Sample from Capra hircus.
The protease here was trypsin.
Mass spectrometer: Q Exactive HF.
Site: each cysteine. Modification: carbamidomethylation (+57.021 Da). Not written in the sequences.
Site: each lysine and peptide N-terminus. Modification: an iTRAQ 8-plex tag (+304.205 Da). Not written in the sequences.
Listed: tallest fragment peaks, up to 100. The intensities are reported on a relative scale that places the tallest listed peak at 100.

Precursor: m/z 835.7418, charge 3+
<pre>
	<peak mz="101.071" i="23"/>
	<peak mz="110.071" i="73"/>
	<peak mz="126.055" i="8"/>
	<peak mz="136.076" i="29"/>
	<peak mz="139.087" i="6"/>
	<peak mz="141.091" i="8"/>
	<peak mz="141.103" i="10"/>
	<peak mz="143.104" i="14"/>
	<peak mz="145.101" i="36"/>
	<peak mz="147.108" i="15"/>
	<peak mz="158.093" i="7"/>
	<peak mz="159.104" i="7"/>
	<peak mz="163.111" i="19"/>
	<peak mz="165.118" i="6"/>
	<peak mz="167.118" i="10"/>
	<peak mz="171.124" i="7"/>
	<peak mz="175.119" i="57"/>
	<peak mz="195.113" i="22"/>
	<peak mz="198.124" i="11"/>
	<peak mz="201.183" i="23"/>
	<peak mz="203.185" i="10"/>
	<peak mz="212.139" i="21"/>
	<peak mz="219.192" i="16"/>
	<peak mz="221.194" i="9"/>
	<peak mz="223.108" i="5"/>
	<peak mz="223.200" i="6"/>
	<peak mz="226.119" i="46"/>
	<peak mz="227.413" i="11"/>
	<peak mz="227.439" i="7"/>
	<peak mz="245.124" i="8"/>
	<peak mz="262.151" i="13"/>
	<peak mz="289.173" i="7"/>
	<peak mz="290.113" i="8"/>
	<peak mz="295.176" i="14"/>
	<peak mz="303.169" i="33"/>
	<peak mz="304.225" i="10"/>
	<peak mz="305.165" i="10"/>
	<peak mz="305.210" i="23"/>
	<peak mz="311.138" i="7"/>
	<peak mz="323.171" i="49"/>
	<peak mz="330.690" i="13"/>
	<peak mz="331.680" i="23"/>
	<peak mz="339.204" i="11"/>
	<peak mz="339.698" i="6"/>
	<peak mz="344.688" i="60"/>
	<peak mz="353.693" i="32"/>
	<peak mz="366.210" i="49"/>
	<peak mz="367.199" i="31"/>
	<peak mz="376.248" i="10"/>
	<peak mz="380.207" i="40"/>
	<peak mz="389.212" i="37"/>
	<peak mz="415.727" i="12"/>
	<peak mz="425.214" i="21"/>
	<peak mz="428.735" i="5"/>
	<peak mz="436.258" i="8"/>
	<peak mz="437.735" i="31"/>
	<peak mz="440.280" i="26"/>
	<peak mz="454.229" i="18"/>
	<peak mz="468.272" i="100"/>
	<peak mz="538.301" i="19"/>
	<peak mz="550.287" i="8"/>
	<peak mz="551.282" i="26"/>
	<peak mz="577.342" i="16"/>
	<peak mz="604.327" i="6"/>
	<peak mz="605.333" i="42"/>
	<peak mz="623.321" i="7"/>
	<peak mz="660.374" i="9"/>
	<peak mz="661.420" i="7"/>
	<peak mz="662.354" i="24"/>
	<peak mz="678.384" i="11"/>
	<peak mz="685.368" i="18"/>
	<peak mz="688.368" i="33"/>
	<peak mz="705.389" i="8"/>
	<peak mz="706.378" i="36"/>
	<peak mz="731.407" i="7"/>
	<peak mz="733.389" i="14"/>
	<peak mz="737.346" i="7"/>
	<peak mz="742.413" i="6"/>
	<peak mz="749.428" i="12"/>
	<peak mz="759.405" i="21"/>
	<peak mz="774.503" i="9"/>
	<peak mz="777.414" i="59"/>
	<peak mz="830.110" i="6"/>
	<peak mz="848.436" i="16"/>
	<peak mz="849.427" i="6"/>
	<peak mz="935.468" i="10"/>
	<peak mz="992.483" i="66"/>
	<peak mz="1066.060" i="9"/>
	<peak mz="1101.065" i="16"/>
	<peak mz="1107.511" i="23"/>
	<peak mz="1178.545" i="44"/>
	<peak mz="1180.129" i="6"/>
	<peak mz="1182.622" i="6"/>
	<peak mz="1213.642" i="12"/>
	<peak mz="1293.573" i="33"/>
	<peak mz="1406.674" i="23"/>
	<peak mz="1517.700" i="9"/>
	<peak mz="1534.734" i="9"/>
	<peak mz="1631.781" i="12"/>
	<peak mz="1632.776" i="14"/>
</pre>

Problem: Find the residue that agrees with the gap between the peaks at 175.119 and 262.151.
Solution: The gap amounts to 87.032; the matching residue is serine (S) at residue mass 87.032.

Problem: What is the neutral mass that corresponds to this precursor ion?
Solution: First m/z − 1.00728, then × 3: 2504.204 Da.

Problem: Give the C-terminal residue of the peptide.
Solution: Arginine, i.e. R.

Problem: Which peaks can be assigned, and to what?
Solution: 175.119 (y1); 262.151 (y2); 425.214 (y3); 538.301 (y4); 685.368 (y5); 848.436 (y6); 935.468 (y7); 992.483 (y8); 1107.511 (y9); 1178.545 (y10); 1293.573 (y11); 1406.674 (y12); 1534.734 (y13); 1631.781 (y14); 468.272 (b1); 605.333 (b2); 303.169 (b2^2); 706.378 (b3); 353.693 (b3^2); 777.414 (b4); 389.212 (b4^2); 437.735 (b5^2); 550.287 (b7^2); 158.093 (y1-NH3); 245.124 (y2-NH3); 1517.700 (y13-NH3); 688.368 (b3-H2O); 344.688 (b3-H2O^2); 759.405 (b4-H2O); 380.207 (b4-H2O^2); 428.735 (b5-H2O^2); 440.280 (a1); 577.342 (a2); 678.384 (a3); 749.428 (a4); 167.118 (internal PP-CO); 195.113 (internal PP); 198.124 (internal PQ-CO); 226.119 (internal PQ); 311.138 (internal YF); 323.171 (internal PPQ); 339.204 (internal PQL); 367.199 (internal TAPP); 436.258 (internal PPQL); 454.229 (internal PQLD); 551.282 (internal PPQLD); 101.071 (immonium Q); 110.071 (immonium H); 136.076 (immonium Y); 305.210 (tag ion); 1632.776 (y14+i)

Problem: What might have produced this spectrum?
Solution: YHTAPPQLDADGSYFLYSR (confidence 99%)

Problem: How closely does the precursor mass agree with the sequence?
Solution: The deviation from the calculated m/z of 835.7499 is -9.7 ppm.